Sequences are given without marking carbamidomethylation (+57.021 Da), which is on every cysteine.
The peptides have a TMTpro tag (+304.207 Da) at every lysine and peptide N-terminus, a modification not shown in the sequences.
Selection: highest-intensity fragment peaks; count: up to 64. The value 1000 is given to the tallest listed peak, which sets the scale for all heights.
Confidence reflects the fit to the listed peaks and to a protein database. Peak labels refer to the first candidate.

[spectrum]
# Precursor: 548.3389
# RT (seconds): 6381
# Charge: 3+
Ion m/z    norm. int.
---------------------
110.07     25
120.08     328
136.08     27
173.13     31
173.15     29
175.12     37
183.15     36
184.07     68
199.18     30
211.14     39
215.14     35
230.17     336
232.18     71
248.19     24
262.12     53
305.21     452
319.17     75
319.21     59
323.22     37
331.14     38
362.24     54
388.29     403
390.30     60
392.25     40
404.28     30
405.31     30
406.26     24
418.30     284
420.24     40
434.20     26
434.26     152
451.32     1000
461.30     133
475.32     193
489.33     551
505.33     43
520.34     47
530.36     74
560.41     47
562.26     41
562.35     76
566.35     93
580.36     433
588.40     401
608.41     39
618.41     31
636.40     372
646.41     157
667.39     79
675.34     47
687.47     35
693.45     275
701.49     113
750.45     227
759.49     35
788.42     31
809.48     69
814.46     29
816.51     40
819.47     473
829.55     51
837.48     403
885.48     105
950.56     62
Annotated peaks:
120.08: imm F
262.12: internal FN
305.21: intact tag
390.30: a1
418.30: b1
451.32: y1
489.33: b2
562.35: y2-H2O
580.36: y2
608.41: a3
636.40: b3
693.45: y3
750.45: b4
809.48: a5
819.47: b5-H2O
837.48: b5
950.56: b6
Peptide call: LAFNSLLEK
How sure: 0.99
Theoretical neutral mass: 1641.9951 Da
Share of listed intensity explained: 59%
Cleavages seen: 8 of 8
From protein: Pre-mRNA-processing factor 40 homolog A (Prpf40a, Q9R1C7)
Residues: 715-723
Species: Mus musculus
Measured neutral mass: 1641.995 Da

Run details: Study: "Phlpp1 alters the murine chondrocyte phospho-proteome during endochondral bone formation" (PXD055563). The sample derives from Mus musculus. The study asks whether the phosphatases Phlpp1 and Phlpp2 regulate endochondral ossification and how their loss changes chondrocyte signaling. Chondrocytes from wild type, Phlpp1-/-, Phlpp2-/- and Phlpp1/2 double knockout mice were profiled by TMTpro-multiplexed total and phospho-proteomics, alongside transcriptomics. Sample details: material: chondrocytes; extract: total protein (unenriched); fraction: 09. enzyme=trypsin. What were the spectra measured on? Orbitrap Fusion Lumos.